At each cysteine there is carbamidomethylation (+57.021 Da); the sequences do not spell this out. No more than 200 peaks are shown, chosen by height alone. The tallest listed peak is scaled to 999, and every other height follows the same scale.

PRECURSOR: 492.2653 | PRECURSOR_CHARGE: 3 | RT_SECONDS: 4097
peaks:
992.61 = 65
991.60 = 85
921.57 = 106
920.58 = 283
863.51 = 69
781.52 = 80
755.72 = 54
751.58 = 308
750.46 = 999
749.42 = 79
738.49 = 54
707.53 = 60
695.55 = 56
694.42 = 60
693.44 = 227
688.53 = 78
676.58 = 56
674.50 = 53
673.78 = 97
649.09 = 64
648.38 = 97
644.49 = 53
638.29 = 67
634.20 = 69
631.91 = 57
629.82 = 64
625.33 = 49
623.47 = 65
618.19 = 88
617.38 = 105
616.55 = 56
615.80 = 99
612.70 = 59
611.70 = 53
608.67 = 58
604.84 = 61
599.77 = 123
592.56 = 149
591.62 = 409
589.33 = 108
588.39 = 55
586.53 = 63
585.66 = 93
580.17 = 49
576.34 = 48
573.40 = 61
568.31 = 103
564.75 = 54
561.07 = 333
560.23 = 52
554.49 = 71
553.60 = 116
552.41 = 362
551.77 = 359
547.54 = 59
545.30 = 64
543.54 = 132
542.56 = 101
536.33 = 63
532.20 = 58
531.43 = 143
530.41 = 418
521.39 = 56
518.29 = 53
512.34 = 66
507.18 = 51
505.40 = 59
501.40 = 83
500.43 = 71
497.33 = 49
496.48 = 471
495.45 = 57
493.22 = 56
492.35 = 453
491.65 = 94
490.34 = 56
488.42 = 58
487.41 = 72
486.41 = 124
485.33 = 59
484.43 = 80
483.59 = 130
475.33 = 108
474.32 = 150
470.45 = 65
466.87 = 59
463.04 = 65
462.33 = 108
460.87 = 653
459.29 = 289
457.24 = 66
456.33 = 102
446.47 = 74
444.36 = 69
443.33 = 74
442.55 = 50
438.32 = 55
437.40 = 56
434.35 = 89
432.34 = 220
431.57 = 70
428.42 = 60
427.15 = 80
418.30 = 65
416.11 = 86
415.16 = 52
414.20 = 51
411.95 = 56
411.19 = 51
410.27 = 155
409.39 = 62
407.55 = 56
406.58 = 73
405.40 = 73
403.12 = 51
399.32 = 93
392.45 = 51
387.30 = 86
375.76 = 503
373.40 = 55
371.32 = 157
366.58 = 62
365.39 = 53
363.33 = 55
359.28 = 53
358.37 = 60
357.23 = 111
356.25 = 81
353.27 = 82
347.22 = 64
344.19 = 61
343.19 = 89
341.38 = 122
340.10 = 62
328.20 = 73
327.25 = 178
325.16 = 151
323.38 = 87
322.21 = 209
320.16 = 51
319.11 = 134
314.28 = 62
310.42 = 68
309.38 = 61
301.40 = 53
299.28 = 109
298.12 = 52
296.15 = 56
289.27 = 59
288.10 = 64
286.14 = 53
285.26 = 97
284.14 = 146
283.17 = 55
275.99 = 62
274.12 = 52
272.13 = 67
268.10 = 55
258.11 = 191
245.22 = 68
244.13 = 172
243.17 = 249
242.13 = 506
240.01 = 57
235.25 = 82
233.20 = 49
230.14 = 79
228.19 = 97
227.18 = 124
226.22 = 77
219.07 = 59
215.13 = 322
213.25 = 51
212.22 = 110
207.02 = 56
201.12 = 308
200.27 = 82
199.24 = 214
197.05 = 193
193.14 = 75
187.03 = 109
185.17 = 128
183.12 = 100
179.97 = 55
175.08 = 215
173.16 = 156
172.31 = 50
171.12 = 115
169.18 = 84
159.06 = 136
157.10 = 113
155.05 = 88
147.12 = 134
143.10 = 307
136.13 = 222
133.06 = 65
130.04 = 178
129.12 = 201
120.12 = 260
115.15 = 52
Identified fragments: 322.21 is y2 +FR, 459.29 is y3 +H, 530.41 is y4 +A, 693.44 is y5 +Y, 750.46 is y6 +G, 375.76 is y6++, 863.51 is y7 +L, 432.34 is y7++, 920.58 is y8 +G, 460.87 is y8++, 991.60 is y9 +A, 496.48 is y9++, 561.07 is y10++ +E, 617.38 is y11++ +L, 129.12 is b2 +AG, 242.13 is b3 +L, 456.33 is a5, 120.12 is imm. F, 136.13 is imm. Y, 531.43 is y4 isotope, 694.42 is y5 isotope, 751.58 is y6 isotope, 921.57 is y8 isotope, 992.61 is y9 isotope
Candidate peptides: {"AGLLEAGLGYAHFR": 0.99}
Mods: none; Calculated mass: 1473.7728 Da; Cleavages seen: 11 of 13; From protein: DUF488 domain-containing protein (TK0001_1592, A0A2N9ALF9); Position in protein: 51-64; Species: Methylorubrum extorquens; Residues whose order the peaks leave open: A1-G2, F13-R14

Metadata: Origin (species): Methylorubrum extorquens PA1. Recorded for this sample: strain: PA1; material: bacterial cells. Digest: trypsin. Acquisition: HCD on Orbitrap Fusion. Fragment m/z values are accurate only to about 0.5.